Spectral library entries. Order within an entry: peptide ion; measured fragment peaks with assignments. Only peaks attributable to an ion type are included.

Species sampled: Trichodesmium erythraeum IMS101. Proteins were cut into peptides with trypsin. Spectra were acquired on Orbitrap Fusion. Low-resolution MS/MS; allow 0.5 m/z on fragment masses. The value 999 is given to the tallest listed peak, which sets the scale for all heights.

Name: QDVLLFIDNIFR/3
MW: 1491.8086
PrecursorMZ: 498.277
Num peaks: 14
175.1 245 y1
244.1 158 b2
322.2 341 y2
343.1 571 b3
435.2 347 y3
438.2 282 b4-H2O
439.2 332 b4-NH3
456.2 295 b4
463.2 234 y7^2
549.2 788 y4
550.3 365 y4+i
647.2 174 y5-NH3
664.3 999 y5
777.4 371 y6
Reliability: high

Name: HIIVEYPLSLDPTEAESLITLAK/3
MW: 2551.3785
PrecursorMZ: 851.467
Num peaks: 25
136.1 92 immonium Y
201.2 102 y2-NH3
223.2 162 a2
251.1 186 b2
346.2 149 b3-H2O
364.2 178 b3
432.3 170 y4
463.3 136 b4
528.2 130 y5-NH3
545.3 116 y5
592.3 440 b5
593.4 193 b5+i
637.3 95 y12^2
727.4 171 y7-H2O or a6
745.4 171 y7
755.4 999 b6
756.4 553 b6+i
874.5 140 y8
945.5 144 y9
965.5 85 b8
1034.5 120 b9-H2O
1074.5 146 y10
1075.5 123 y10+i
1175.6 115 y11
1272.6 251 y12
Reliability: high